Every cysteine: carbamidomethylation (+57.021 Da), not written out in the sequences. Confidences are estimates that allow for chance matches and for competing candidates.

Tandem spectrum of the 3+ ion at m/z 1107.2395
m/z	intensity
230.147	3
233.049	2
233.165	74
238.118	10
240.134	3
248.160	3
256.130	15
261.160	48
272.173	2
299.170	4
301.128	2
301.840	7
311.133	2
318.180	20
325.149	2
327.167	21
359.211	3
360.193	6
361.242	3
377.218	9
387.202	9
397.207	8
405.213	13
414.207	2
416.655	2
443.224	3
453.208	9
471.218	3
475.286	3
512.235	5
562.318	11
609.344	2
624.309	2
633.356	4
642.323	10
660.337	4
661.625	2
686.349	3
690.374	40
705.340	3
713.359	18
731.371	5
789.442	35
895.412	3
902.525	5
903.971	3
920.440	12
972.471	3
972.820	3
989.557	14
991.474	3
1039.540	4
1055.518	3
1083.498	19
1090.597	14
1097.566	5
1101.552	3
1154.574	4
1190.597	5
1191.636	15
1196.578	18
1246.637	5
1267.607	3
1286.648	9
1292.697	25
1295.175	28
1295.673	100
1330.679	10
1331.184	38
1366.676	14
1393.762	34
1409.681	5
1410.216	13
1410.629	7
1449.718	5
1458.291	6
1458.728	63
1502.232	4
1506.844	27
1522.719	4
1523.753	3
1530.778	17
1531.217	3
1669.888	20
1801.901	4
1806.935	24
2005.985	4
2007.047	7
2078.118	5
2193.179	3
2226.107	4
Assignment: FLGSPSAAPLADDASLHYITTTTSIVGASNITK (confidence 0.99)
Mods: none
Calculated mass: 3318.6984 Da
Share of listed intensity explained: 60%
Cleavages seen: 26 of 32
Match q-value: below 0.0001
Organism: Sordaria macrospora
Fragment matches: 233.165 = a2+, 261.160 = b2+, 690.374 = y7+, 789.442 = y8+, 1393.762 = y14+, 1295.175 = y25++, 1506.844 = y15+, 1292.697 = y13+, 1806.935 = y17+, 327.167 = int. PSAA, 1669.888 = y16+, 318.180 = b3+, 713.359 = b8-H2O+, 256.130 = int. PSA, 1191.636 = y12+, 1090.597 = y11+, 989.557 = y10+, 405.213 = b4+, 562.318 = y5+, 642.323 = b7-H2O+, 238.118 = int. PSA-H2O, 1330.679 = y26++, 377.218 = a4+, 1286.648 = y25-NH3++, 387.202 = b4-H2O+, 397.207 = int. PLAD, 2007.047 = y19+, 2078.118 = y20+, 731.371 = b8+, 902.525 = y9+, 1246.637 = y24++, 512.235 = int. PLADD, 1449.718 = y29-NH3++, 1039.540 = y20++, 1154.574 = y22++, 660.337 = b7+, 633.356 = y6+, 475.286 = y4+, 903.971 = y17++, 1101.552 = parent-NH3+++, 361.242 = y3+, 2193.179 = y21+, 248.160 = y2+, 230.147 = y2-H2O+, 240.134 = int. AAP, 301.128 = int. HY

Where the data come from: The sample derives from Sordaria macrospora. Experimental condition: strain: R19027 (wild type); genotype: wild type; genome: PRJNA391581; material: mycelium; time: 7 days; medium: BMM liquid medium; method: trypsin digestion, pH 8. The proteins underwent trypsin digestion.